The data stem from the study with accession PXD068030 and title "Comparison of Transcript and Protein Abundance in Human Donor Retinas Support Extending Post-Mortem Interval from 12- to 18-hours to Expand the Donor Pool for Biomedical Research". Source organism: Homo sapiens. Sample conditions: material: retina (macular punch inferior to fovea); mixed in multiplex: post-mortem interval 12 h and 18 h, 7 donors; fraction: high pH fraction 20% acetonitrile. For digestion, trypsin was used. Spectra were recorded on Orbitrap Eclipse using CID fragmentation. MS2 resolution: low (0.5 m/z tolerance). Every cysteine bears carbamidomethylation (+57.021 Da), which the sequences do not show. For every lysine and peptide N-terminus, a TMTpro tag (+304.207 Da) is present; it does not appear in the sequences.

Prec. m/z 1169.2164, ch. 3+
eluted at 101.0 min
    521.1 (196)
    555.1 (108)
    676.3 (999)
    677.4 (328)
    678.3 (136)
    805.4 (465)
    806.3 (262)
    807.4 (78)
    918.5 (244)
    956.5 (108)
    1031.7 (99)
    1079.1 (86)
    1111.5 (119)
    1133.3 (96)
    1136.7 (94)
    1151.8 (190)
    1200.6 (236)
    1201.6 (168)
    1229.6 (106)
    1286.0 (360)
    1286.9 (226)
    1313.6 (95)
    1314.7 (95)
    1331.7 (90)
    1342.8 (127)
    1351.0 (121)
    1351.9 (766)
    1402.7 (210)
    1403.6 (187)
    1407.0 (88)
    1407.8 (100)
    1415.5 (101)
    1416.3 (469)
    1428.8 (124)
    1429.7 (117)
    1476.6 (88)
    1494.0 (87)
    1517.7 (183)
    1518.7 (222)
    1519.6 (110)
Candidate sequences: {"TQQFFDEMADPDLLEESSSLLEPSEMGR": 0.90}
PTMs: only the fixed ones | Calculated mass: 3504.6237 Da | Precursor error: +1.0 ppm | Bonds covered: 9 of 27 | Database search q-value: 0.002 | Taxon: Homo sapiens
Peaks accounted for:
y(6)	676.3
y(7)	805.4
b(20)-H2O 2+	1286.0
y(6) 13C	677.4
y(7) 13C	806.3
y(8)	918.5
b(7)	1200.6
b(9)	1402.7
b(10)	1517.7
b(7) 13C	1201.6
b(5)	956.5
b(22) 2+	1415.5
y(9)	1031.7
b(8)-NH3	1314.7
b(8)-H2O	1313.6
b(8)	1331.7
y(20)-H2O 2+	1079.1